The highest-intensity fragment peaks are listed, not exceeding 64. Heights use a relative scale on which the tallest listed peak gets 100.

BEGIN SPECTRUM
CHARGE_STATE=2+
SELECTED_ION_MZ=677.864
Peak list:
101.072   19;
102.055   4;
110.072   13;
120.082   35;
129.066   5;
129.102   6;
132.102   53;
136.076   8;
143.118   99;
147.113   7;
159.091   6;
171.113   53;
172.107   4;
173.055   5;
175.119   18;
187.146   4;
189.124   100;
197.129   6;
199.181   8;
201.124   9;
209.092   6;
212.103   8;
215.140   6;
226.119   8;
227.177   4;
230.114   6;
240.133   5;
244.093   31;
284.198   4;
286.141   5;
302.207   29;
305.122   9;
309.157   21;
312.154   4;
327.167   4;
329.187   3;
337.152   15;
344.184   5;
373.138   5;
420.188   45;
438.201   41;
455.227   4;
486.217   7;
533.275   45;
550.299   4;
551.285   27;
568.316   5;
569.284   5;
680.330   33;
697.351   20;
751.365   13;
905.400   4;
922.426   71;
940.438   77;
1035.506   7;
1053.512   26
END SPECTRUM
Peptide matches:
1. QPGATLEAGDILGI (0.99)
PTMs: none
Formula: C59H99N15O21
Intensity explained: 67%
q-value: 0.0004
Protein: Biotin carboxylase (SMACR_09567, A0A8S8ZG96)
Cleavage: one end was not made by the enzyme
Order not fixed by the main ion series: Q1-P2, G3-T5, A8-D10
Ions assigned: 132.102 [y1], 189.124 [y2], 302.207 [y3], 226.119 [b2], 455.227 [b5], 568.316 [b6], 697.351 [b7], 940.438 [b10], 1053.512 [b11], 171.113 [y2-H2O], 284.198 [y3-H2O], 209.092 [b2-NH3], 337.152 [b4-NH3], 438.201 [b5-NH3], 550.299 [b6-H2O], 551.285 [b6-NH3], 680.330 [b7-NH3], 751.365 [b8-NH3], 922.426 [b10-H2O], 1035.506 [b11-H2O], 101.072 [a1], 129.066 [int(GA)], 173.055 [int(GD)], 187.146 [int(TL-CO)], 197.129 [int(TL-H2O)], 199.181 [int(IL-CO)], 212.103 [int(GAT-H2O)], 215.140 [int(TL)], 227.177 [int(IL)], 230.114 [int(GAT)], 244.093 [int(AGD)], 286.141 [int(GDI)], 327.167 [int(PGAT)], 344.184 [int(TLE)], 373.138 [int(EAGD)], 102.055 [Imm-E]

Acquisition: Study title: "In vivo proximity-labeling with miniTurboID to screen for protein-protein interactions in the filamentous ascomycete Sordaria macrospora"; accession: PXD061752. In terms of species, the sample is from Sordaria macrospora. Proximity labeling (BioID) with a smaller miniTurboID biotin ligase was tested in the filamentous fungus Sordaria macrospora, using the STRIPAK interactor SCI1 as bait. Strains expressing SCI1-TurboID, SCI1-miniTurboID (complementing a sci1 deletion) or free TurboID (control) were grown in three biological replicates, and biotinylated proteins were enriched and identified by label-free LC-MS. Experimental condition: material: mycelium, biotin affinity-enriched proteins; medium: Biomalt maize medium. The sample was digested using trypsin. Source instrument: Q Exactive HF. Multiply charged fragments may be listed at their singly charged m/z, since the data were charge-deconvoluted.